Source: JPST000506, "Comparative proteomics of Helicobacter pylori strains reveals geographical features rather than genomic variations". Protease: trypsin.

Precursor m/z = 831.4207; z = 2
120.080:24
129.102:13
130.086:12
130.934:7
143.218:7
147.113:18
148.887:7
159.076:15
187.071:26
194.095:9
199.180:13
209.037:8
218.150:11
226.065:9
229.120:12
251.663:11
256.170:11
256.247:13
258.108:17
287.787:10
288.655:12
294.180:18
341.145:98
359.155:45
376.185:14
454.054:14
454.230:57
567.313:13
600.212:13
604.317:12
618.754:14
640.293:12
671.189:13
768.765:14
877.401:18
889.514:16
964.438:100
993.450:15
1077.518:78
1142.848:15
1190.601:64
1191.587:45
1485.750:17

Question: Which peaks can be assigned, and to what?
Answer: y1 at 147.113; y2 at 218.150; y8 at 877.401; y9 at 964.438; y10 at 1077.518; y11 at 1190.601; b2 at 187.071; b3 at 258.108; b4 at 359.155; y1-H2O at 129.102; y1-NH3 at 130.086; b4-H2O at 341.145; b5-H2O at 454.230; b6-H2O at 567.313; a2 at 159.076; F immonium at 120.080

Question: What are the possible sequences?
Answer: DAATILLSC(+57.02)GGTHFAK (99%)

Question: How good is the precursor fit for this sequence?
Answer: The m/z should be 831.4194 in theory, so the error is +1.5 ppm.

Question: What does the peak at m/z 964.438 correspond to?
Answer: That peak, m/z 964.438, is y9: the last 9 residues (SCGGTHFAK), charge 1+.

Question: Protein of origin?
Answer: Outer membrane protein (HPATCC43504_00628, A0AAD1G3P7, Helicobacter pylori), residues 376 to 391 (shared; other genes: 4).